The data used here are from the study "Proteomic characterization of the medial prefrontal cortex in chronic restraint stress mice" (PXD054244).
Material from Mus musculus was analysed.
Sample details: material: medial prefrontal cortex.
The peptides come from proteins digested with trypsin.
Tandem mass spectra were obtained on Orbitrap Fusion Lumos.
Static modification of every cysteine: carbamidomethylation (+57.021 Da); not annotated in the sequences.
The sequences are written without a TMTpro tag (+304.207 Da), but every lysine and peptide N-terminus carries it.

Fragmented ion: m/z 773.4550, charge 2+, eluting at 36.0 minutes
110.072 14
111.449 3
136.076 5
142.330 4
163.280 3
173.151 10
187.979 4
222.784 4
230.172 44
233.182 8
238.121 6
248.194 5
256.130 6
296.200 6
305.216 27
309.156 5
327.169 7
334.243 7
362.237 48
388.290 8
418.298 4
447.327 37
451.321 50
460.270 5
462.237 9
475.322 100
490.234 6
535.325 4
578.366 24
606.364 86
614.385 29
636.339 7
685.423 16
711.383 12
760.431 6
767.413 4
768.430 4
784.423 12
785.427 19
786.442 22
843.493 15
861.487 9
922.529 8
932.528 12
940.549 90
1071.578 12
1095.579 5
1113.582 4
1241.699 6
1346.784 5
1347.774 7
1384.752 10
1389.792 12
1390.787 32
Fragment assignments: 136.08 [Y immonium] | 238.12 [internal-PGT-H2O] | 256.13 [internal-PGT] | 305.22 [whole tag] | 327.17 [internal-PGTA] | 334.24 [a1] | 362.24 [b1] | 447.33 [a2] | 451.32 [y1] | 475.32 [b2] | 490.23 [internal-PGTAY] | 578.37 [a3] | 606.36 [b3] | 614.39 [y2] | 685.42 [y3] | 760.43 [b5] | 843.49 [y5] | 861.49 [b6] | 922.53 [y6-H2O] | 932.53 [b7] | 940.55 [y6] | 1071.58 [y7] | 1095.58 [b8]
Leading candidate: GLMPGTAYK
Assignment confidence: almost certain, 99%
Not ruled out: none found
Mods: only the fixed ones; Molecular formula: C58[13C]14H118N12[15N]4O18S; Monoisotopic mass: 1544.8882 Da; Intensity explained: 67%; Backbone bonds with an ion: 8 of 8; Protein match: Neuronal cell adhesion molecule (Nrcam, Q810U4); Species: Mus musculus; Precursor neutral mass: 1544.895 Da